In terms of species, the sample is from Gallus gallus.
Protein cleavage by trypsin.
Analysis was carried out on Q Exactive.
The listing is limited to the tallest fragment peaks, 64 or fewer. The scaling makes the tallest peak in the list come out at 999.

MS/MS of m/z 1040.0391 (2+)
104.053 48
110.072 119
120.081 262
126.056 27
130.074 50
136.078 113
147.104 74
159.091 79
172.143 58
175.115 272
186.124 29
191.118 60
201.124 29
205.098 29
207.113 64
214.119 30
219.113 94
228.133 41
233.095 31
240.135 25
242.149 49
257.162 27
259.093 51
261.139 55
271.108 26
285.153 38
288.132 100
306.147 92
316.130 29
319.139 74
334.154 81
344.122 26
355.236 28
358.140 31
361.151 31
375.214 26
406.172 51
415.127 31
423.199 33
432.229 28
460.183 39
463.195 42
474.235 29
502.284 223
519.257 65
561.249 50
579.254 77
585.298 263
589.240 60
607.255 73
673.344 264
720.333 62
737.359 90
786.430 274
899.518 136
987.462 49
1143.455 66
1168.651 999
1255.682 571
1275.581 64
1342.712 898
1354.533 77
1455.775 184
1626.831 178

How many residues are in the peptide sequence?
The peptide has 20 residues.

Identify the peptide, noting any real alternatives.
FASFGNLSSPTAILGNPMVR [confident, 99%]

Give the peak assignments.
* 104.053 = Imm-M
* 120.081 = Imm-F
* 191.118 = a2
* 201.124 = int(LS)
* 205.098 = int(FG)
* 219.113 = b2
* 228.133 = int(NL)
* 257.162 = y2-NH3
* 285.153 = int(GNL)
* 288.132 = b3-H2O
* 306.147 = b3
* 319.139 = int(FGN)
* 355.236 = int(AILG)
* 406.172 = int(SFGN)
* 502.284 = y4
* 607.255 = b6-NH3
* 673.344 = y6
* 720.333 = b7-NH3
* 737.359 = b7
* 786.430 = y7
* 899.518 = y8
* 1168.651 = y11
* 1255.682 = y12
* 1342.712 = y13

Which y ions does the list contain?
y4, y6, y7, y8, y11, y12 and y13.